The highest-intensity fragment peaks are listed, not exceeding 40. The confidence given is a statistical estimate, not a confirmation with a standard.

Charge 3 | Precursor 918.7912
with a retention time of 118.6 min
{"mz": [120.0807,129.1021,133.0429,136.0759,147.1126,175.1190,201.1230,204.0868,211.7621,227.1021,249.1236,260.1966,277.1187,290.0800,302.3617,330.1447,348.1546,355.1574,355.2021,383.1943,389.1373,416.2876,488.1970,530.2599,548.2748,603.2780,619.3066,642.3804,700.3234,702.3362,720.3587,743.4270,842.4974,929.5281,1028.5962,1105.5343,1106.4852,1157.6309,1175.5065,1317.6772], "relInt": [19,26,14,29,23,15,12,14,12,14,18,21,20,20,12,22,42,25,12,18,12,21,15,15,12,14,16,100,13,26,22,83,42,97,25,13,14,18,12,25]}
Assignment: EFAVTATPEQYSLC(cam)EVSVTPEGVIK (high)
Theoretical neutral mass: 2753.3470 Da
Explained intensity: 84%
Bonds covered: 15 of 24
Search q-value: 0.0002
Precursor neutral mass: 2753.352 Da
Order taken from the database: E1-F2, V4-T5, P8-L13, P20-E21, G22-V23
Peak identities:
642.3804	y6
929.5281	y9
743.4270	y7
348.1546	b3
842.4974	y8
136.0759	imm Y
129.1021	y1-H2O
702.3362	b7-H2O
355.1574	internal PEQ
1028.5962	y10
1317.6772	y12
147.1126	y1
330.1447	b3-H2O
720.3587	b7
416.2876	y4
260.1966	y2
290.0800	internal C(cam)E
277.1187	b2
120.0807	imm F
249.1236	a2
1157.6309	y11
383.1943	internal PEGV
619.3066	b6
530.2599	b5-H2O
227.1021	internal PE
133.0429	imm C(cam)
201.1230	internal VT
548.2748	b5

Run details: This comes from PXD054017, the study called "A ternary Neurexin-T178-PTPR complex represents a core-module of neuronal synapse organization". The study covers Mus musculus and Rattus norvegicus. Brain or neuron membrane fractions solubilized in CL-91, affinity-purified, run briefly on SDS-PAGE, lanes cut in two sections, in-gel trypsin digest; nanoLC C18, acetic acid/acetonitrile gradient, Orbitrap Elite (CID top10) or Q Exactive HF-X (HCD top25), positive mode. The sample: material: brain membrane fraction; treatment: none (input membranes); method: Q Exactive HF-X, HCD top25. Enzyme used for proteolysis: trypsin. Ions fragmented via HCD.